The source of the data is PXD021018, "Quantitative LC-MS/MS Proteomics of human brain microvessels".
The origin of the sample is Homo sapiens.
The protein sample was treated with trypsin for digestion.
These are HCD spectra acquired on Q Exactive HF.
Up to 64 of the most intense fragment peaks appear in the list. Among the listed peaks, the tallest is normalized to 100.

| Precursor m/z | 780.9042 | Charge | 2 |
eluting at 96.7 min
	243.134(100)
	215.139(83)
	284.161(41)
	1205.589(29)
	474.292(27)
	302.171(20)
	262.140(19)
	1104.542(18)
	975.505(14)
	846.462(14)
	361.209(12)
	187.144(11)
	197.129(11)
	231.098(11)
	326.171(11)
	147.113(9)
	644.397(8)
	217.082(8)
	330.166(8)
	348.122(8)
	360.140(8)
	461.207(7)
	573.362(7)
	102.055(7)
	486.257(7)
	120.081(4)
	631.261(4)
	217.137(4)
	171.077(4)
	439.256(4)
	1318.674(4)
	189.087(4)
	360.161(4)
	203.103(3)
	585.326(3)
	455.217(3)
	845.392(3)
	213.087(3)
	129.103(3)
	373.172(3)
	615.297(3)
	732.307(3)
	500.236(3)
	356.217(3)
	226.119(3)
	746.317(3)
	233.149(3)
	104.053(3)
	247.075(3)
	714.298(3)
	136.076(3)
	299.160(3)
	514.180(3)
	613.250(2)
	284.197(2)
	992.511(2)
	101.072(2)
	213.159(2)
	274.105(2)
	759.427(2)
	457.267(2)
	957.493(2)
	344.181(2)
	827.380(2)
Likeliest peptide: LEITEESDAVLVDK (99%)
Modified residues: none
Chemical formula: C67H113N15O27
Theoretical neutral mass: 1559.7930 Da
Error: +0.5 ppm
Source protein: Caveolae-associated protein 1 (CAVIN1, Q6NZI2)
Protein's organism: Homo sapiens
Neutral mass: 1559.794 Da
Cleavage: one end was not made by the enzyme
Stretches of unproven order: L1-E2
Fragment ions: 147.113 -> y1 | 262.140 -> y2 | 361.209 -> y3 | 474.292 -> y4 | 573.362 -> y5 | 644.397 -> y6 | 759.427 -> y7 | 846.462 -> y8 | 975.505 -> y9 | 1104.542 -> y10 | 1205.589 -> y11 | 1318.674 -> y12 | 243.134 -> b2 | 356.217 -> b3 | 457.267 -> b4 | 129.103 -> y1-H2O | 344.181 -> y3-NH3 | 957.493 -> y9-H2O | 439.256 -> b4-H2O | 215.139 -> a2 | 189.087 -> int ES-CO | 203.103 -> int TE-CO | 213.087 -> int TE-H2O | 213.159 -> int VL | 217.082 -> int ES | 231.098 -> int TE | 274.105 -> int SDA | 284.197 -> int AVL | 360.140 -> int TEE | 373.172 -> int SDAV | 102.055 -> imm E